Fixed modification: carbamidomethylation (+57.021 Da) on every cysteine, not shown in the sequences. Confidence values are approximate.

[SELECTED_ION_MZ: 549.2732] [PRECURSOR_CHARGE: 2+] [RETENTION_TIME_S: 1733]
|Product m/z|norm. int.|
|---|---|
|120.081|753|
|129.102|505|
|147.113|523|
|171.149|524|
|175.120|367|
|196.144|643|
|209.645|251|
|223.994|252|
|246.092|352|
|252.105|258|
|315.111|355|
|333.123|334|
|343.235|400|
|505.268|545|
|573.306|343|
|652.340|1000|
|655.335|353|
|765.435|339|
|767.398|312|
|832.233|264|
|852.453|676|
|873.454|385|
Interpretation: MNSLFASTAR
Confidence in the match: 99%
Modifications: none | Calculated mass: 1096.5335 Da | Matched intensity: 48% | Bonds covered: 5 of 9 | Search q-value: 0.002 | Protein match: Ribosomal RNA large subunit methyltransferase K/L (rlmL, Q8XDB2) | Taxon: Escherichia coli | Measured neutral mass: 1096.532 Da | Stretches of unproven order: M1-N2, A6-A9
Annotation: 120.081: immonium F, 175.120: y1, 246.092: b2, 315.111: b3-H2O, 333.123: b3, 505.268: y5, 652.340: y6, 765.435: y7, 852.453: y8

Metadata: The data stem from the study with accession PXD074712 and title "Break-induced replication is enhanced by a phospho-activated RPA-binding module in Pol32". The study covers Escherichia coli and Saccharomyces cerevisiae. Sample conditions: material: recombinant Trx-Pol32 RBM (aa 248-264) fusion protein expressed in E. coli; treatment: in vitro kinase reaction with TAP-tagged Rim11. Cleavage enzyme: trypsin. Recorded with HCD fragmentation (instrument: Orbitrap Exploris 480).